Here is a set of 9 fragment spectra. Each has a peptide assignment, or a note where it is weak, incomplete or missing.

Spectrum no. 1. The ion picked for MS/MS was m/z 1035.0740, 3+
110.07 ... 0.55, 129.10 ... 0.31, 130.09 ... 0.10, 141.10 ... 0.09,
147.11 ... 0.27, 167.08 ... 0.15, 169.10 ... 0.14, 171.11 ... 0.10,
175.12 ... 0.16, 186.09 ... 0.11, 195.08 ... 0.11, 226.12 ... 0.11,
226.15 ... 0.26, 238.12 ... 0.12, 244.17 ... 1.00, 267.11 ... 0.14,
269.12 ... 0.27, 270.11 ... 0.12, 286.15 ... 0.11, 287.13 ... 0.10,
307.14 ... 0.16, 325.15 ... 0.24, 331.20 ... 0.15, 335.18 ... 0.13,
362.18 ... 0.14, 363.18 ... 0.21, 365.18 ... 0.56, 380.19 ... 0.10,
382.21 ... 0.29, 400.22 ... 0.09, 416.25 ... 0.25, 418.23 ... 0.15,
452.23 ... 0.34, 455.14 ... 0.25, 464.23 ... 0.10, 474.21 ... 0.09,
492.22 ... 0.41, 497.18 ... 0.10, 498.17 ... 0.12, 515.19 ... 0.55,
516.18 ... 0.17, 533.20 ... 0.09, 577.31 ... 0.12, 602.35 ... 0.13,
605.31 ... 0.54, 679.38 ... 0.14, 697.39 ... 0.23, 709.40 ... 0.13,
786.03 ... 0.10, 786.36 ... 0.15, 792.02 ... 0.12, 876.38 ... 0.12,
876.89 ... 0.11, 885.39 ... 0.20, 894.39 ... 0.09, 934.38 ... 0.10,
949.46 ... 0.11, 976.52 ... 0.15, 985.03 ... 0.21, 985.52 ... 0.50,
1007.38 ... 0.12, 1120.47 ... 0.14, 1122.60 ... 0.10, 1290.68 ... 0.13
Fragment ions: 147.11 is y1 +K, 244.17 is y2 +P, 331.20 is y3 +S, 418.23 is y4 +S, 602.35 is y6 +AI, 186.09 is b2 +QG, 287.13 is b3 +T, 533.20 is b5 +MD, 129.10 is y1-18, 130.09 is y1-17, 226.15 is y2-18, 400.22 is y4-18, 949.46 is y9-98, 934.38 is y17-98^2+, 269.12 is b3-18, 270.11 is b3-17, 515.19 is b5-18, 1007.38 is b10-17, 1120.47 is b11-17, 226.12 is int(PGA), 362.18 is int(HEL-18), 363.18 is int(PGAH), 380.19 is int(HEL), 492.22 is int(PGAHE), 605.31 is int(PGAHEL), 110.07 is imm H
Peptide: QGTMDPGAHELPGS(ph)DTEDHYS(ph)DAISSPK at M+1 45%; QGTMDPGAHELPGSDT(ph)EDHYS(ph)DAISSPK at M+1 30%; QGTMDPGAHELPGSDTEDHY(ph)S(ph)DAISSPK at M+1 5%; other 20%
The fragments leave the site open.

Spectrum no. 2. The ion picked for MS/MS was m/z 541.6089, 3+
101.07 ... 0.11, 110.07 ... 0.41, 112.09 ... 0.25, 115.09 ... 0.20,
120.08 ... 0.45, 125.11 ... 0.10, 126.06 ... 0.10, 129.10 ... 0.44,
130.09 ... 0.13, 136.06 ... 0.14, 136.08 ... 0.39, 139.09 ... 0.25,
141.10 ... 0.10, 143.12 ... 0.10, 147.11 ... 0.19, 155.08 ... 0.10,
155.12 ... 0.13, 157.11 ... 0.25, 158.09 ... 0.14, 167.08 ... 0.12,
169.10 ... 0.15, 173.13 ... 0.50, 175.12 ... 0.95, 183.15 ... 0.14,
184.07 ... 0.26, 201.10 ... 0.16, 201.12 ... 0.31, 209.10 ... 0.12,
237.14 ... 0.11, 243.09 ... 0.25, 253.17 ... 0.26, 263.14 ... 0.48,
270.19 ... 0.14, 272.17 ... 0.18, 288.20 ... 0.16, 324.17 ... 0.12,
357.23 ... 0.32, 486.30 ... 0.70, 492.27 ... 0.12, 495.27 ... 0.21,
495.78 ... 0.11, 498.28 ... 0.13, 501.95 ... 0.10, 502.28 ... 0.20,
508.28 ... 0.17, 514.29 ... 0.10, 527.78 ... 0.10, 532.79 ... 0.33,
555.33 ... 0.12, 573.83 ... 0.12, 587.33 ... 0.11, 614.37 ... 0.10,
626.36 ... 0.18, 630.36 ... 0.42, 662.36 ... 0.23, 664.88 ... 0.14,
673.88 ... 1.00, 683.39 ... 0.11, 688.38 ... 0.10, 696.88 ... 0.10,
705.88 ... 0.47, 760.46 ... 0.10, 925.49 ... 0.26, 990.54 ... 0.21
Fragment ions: 175.12 is y1 +R, 288.20 is y2 +I, 486.30 is y4 +PT, 201.12 is b2 +LS, 157.11 is y1-18, 158.09 is y1-17, 270.19 is y2-18, 555.33 is y5-98, 626.36 is y6-98, 527.78 is y10-98^2+, 662.36 is y12-98^2+, 705.88 is y13-98^2+, 173.13 is a2, 357.23 is int(SLR), 112.09 is imm R-17
Peptide: LSLRPPSM(ox)AS(ph)PTIR at M+1 98%
Intensity explained: 33%
Order not fixed by the main ion series: L1-S2, L3-S10, P11-T12

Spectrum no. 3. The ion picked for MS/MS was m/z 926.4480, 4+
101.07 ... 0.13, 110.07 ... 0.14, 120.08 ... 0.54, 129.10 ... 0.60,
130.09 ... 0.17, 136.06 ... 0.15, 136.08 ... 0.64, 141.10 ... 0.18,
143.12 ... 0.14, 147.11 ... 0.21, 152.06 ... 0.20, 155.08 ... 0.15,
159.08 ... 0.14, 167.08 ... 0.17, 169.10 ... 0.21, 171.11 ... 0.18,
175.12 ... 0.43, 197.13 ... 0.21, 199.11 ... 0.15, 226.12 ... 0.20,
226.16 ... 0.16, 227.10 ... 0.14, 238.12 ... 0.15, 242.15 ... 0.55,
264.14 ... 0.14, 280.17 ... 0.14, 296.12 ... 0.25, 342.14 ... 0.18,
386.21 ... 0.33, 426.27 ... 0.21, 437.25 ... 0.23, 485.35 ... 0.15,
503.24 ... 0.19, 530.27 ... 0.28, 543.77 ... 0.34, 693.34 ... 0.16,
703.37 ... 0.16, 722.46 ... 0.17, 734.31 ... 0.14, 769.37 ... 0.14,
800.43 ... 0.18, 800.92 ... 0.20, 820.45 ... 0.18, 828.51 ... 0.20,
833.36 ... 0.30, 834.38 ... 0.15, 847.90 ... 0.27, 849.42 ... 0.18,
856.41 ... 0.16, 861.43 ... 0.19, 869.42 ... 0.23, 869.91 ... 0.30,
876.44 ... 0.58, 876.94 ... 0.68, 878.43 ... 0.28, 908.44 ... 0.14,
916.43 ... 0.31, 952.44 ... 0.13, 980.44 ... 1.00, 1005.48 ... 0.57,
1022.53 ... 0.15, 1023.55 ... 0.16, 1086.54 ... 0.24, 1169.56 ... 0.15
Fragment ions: 175.12 is y1 +R, 386.21 is y4 +PGG, 530.27 is y6 +GS, 693.34 is y7 +Y, 1005.48 is y10 +PTN, 503.24 is y10^2+, 869.91 is y37^4+, 226.16 is b2 +KP, 833.36 is y19-17^2+, 169.10 is b3-17^2+, 437.25 is b4-98, 242.15 is int(AGL), 101.07 is imm Q, 136.08 is imm Y
Peptide: KPQT(ph)PQGGAGLPGRPVQQAAGGGYGGGATPTNYGSPGGR at M+1 55%; other 45%

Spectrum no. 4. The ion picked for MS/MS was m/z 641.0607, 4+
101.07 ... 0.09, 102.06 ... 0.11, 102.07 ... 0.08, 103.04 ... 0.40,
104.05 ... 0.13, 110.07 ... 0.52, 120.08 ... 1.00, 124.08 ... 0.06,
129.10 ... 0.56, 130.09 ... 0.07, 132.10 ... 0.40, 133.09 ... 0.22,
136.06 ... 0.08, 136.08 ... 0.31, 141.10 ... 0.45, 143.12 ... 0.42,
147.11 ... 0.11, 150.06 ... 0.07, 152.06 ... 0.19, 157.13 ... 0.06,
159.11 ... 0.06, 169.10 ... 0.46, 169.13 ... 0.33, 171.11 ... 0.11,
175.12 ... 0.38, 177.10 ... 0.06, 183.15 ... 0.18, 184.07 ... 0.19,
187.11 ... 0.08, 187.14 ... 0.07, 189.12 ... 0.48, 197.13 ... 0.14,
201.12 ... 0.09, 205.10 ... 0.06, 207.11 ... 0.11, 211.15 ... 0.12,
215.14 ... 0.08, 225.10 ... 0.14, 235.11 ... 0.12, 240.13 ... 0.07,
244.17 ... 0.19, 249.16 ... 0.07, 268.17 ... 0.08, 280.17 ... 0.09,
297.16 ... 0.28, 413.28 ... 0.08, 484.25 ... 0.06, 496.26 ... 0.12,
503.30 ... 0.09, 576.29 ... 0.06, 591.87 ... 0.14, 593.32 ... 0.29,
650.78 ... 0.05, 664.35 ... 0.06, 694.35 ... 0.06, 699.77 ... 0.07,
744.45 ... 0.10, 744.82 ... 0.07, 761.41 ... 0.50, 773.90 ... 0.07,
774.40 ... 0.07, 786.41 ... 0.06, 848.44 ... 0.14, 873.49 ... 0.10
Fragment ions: 175.12 is y1 +R, 496.26 is y4 +PHS, 593.32 is y5 +P, 297.16 is y5^2+, 664.35 is y6 +A, 761.41 is y7 +P, 848.44 is y8 +S, 169.10 is b2 +AP, 268.17 is b3 +V, 576.29 is y5-17, 484.25 is y9-18^2+, 773.90 is y15-98^2+, 141.10 is a2, 240.13 is int(PAA), 110.07 is imm H, 774.40 is y15-98^2+ iso1
Peptide: APVSAS(ph)PLLPRS(ph)PAAHSPAPPHSR at M+1 50%; APVSAS(ph)PLLPRSPAAHS(ph)PAPPHSR at M+1 15%; APVS(ph)ASPLLPRS(ph)PAAHSPAPPHSR at M+1 10%; other 25%
The fragments leave the site open.

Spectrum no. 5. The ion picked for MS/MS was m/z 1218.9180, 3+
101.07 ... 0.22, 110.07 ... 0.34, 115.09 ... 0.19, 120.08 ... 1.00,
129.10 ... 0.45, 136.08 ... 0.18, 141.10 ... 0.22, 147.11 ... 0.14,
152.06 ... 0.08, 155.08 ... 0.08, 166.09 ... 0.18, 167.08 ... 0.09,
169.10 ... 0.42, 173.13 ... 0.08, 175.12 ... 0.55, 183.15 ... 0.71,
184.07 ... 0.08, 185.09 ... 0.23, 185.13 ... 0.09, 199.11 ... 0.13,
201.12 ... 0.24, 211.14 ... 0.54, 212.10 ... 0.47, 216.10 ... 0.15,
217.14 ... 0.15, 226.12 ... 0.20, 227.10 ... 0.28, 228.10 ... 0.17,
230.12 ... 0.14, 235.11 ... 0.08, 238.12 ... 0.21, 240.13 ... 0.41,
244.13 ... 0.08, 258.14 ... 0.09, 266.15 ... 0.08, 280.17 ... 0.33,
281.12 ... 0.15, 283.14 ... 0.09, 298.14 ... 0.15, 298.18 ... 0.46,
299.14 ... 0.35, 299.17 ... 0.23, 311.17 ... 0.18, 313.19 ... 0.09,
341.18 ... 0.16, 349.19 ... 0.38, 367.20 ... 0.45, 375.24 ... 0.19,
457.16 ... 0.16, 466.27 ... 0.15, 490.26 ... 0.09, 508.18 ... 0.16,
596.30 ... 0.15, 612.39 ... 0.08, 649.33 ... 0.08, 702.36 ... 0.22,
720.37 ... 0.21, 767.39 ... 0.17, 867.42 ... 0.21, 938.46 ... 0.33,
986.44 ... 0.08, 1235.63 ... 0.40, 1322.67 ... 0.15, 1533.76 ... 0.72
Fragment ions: 175.12 is y1 +R, 375.24 is y3 +LS, 490.26 is y4 +D, 867.42 is y7 +FTE, 938.46 is y8 +A, 1235.63 is y11 +PSI, 1322.67 is y12 +S, 1533.76 is y14 +PN, 767.39 is y14^2+, 228.10 is b3-98, 341.18 is b4-98, 280.17 is int(SIP-18), 298.18 is int(SIP), 299.14 is int(PNS), 311.17 is int(VPN), 596.30 is int(PNSPSI), 110.07 is imm H, 120.08 is imm F
Peptide: S(ph)ASLTTMLDVHSNSIPLSSVPNSPSIAFTEDLSR at M+1 25%; SAS(ph)LTTMLDVHSNSIPLSSVPNSPSIAFTEDLSR at M+1 20%; SASLTT(ph)MLDVHSNSIPLSSVPNSPSIAFTEDLSR at M+1 15%; SASLT(ph)TMLDVHSNSIPLSSVPNSPSIAFTEDLSR at M+1 10%; other 30%
The fragments leave the site open.

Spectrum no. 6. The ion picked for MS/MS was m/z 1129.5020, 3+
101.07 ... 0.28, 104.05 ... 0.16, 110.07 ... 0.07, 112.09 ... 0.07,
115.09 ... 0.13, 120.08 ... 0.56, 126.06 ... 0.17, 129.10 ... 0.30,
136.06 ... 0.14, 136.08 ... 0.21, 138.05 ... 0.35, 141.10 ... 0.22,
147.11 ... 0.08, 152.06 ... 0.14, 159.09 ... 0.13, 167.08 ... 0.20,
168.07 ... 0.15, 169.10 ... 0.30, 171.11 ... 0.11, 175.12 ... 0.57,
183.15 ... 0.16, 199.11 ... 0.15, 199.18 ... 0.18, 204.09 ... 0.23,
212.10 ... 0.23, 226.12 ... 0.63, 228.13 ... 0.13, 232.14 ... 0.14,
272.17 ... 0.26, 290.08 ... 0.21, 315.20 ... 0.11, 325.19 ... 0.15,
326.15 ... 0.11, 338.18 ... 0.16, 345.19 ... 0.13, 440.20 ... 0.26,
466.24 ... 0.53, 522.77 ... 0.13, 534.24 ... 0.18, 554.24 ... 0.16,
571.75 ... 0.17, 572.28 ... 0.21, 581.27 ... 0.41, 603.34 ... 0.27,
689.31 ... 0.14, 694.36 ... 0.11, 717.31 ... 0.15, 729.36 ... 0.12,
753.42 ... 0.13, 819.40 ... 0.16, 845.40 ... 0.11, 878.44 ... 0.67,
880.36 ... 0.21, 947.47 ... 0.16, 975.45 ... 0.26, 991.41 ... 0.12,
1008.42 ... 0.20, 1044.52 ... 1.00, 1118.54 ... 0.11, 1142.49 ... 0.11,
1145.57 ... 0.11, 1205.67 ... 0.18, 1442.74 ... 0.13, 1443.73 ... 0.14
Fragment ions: 175.12 is y1 +R, 338.18 is y2 +Y, 466.24 is y3 +Q, 581.27 is y4 +D, 694.36 is y5 +I, 878.44 is y7 +PS, 1142.49 is y9 +PS(ph), 571.75 is y9^2+, 226.12 is b3 +GAP, 1008.42 is b9, 947.47 is y8-98, 1044.52 is y9-98, 1145.57 is y10-98, 991.41 is b9-17, 101.07 is a2, 141.10 is int(AP-28), 169.10 is int(AP), 171.11 is int(TP-28), 199.11 is int(TP), 440.20 is int(PPMN), 554.24 is int(PPMNN), 717.31 is int(PPMNNY), 104.05 is imm M, 112.09 is imm R-17, 120.08 is imm F, 136.08 is imm Y
Peptide: GAPPMNNYYPAGM(ox)PAGFGGFQTPS(ph)PSIDQYR at M+2 85%; other 15%
Intensity explained: 54%
Order not fixed by the main ion series: G1-P3, P4-Y9, P10-T22, P23-S24, P25-S26

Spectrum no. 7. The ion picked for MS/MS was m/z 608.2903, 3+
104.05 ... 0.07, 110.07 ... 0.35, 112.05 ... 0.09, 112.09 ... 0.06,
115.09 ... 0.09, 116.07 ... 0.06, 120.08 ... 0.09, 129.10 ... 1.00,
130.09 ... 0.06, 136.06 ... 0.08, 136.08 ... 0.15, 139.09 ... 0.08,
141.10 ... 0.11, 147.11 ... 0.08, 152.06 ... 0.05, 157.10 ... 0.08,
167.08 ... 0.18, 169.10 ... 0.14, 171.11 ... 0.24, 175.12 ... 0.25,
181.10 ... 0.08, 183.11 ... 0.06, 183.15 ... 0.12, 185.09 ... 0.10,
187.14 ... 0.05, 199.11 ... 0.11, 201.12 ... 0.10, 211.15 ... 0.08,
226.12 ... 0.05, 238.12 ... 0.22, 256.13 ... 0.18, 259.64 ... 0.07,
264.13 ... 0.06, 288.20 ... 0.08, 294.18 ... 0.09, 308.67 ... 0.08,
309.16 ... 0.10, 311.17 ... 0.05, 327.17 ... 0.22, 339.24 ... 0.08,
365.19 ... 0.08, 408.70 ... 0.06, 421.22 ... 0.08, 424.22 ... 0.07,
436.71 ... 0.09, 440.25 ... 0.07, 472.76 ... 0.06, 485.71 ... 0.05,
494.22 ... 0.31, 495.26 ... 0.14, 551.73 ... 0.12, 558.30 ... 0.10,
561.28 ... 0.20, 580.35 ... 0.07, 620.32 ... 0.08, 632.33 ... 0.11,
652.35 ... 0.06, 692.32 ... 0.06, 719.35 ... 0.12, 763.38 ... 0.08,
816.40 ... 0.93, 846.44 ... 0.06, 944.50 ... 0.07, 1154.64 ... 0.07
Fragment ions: 175.12 is y1 +R, 561.28 is y5, 632.33 is y6 +A, 719.35 is y7 +S, 816.40 is y8 +P, 408.70 is y8^2+, 944.50 is y9 +K, 472.76 is y9^2+, 1154.64 is y11 +PL, 199.11 is b2 +PT, 256.13 is b3 +G, 181.10 is b2-18, 238.12 is b3-18, 171.11 is a2, 327.17 is int(SAPA), 339.24 is int(PLK), 424.22 is int(PSAPA), 104.05 is imm M, 112.09 is imm R-17
Peptide: PTGMTT(ph)PLKPSAPAMSR 90%; PTGMT(ph)TPLKPSAPAMSR 10%
The fragments leave the site open.
Intensity explained: 38%
Order not fixed by the main ion series: P1-T2, M4-T6, P7-L8, P13-S16

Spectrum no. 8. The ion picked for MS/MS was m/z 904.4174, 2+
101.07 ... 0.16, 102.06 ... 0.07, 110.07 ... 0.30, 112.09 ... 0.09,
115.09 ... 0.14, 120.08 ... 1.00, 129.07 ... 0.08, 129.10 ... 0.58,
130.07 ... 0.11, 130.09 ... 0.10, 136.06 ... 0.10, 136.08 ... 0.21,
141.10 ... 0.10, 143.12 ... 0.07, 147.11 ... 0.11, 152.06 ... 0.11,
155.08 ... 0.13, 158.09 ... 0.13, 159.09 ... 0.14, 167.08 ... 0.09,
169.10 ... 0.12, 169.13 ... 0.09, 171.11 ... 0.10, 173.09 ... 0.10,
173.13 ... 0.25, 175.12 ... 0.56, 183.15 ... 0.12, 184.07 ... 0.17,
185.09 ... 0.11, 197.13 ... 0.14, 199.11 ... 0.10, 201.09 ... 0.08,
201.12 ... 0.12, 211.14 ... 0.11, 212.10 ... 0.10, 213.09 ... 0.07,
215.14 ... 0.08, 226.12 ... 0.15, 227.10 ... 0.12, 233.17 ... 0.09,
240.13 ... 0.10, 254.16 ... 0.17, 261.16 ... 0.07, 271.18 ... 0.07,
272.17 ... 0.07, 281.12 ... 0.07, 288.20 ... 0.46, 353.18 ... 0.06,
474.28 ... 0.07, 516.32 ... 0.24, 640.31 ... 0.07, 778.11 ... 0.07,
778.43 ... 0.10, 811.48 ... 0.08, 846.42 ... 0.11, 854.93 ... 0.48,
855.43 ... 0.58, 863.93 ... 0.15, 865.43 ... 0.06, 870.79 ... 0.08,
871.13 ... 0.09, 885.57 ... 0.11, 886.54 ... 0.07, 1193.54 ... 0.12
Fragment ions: 175.12 is y1 +R, 288.20 is y2 +I, 516.32 is y4 +VE, 261.16 is b2 +LF, 158.09 is y1-17, 271.18 is y2-17, 1193.54 is b9-98, 233.17 is a2, 854.93 is p-98^2+, 102.06 is imm E, 112.09 is imm R-17, 120.08 is imm F, 136.08 is imm Y, 159.09 is imm W, 855.43 is p-98^2+ iso1
Peptide: LFNRWS(ph)YEDVEIR at M+1 65%; other 35%

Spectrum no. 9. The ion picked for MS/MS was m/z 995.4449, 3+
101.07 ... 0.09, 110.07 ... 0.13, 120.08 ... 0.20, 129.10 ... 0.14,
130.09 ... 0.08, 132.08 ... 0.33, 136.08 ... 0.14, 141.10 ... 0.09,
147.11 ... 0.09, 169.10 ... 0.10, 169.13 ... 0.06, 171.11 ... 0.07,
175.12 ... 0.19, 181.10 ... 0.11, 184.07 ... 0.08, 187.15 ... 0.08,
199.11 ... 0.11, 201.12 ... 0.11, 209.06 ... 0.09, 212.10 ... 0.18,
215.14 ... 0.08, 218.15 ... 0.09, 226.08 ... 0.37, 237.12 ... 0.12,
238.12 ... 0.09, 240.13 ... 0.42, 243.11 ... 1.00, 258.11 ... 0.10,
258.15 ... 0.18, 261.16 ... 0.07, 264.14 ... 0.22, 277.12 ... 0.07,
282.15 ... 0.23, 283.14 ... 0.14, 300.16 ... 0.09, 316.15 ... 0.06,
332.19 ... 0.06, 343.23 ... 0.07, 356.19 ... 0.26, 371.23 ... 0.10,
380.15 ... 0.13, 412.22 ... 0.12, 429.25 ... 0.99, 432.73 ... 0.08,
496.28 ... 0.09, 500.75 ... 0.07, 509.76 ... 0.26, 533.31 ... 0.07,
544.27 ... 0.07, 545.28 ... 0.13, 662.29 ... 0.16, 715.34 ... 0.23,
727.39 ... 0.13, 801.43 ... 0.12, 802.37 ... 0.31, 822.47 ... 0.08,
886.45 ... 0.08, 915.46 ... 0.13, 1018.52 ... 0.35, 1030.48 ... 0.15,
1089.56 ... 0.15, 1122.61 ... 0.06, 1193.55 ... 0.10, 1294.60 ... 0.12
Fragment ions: 175.12 is y1 +R, 533.31 is y5, 727.39 is y7 +GH, 432.73 is y8^2+ +H, 1018.52 is y10 +PG, 509.76 is y10^2+, 1089.56 is y11 +A, 545.28 is y11^2+, 243.11 is b2 +NQ, 356.19 is b3 +I, 500.75 is y10-18^2+, 226.08 is b2-17, 240.13 is int(GTV-18), 258.15 is int(GTV), 101.07 is imm Q, 110.07 is imm H, 120.08 is imm F
Peptide: NQIPTDGHAT(ph)PTGS(ph)PFIAPGHGHGTVTR at M+1 40%; NQIPT(ph)DGHAT(ph)PTGSPFIAPGHGHGTVTR at M+1 10%; NQIPTDGHATPT(ph)GS(ph)PFIAPGHGHGTVTR at M+1 10%; NQIPT(ph)DGHATPTGS(ph)PFIAPGHGHGTVTR at M+1 10%; other 30%
The fragments leave the site open.

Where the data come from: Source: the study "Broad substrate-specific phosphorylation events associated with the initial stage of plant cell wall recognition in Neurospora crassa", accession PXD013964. Species of origin: Neurospora crassa. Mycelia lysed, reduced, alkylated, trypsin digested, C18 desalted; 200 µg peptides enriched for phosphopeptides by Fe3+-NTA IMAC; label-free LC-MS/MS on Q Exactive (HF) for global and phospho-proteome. Peptides were generated by digestion with trypsin.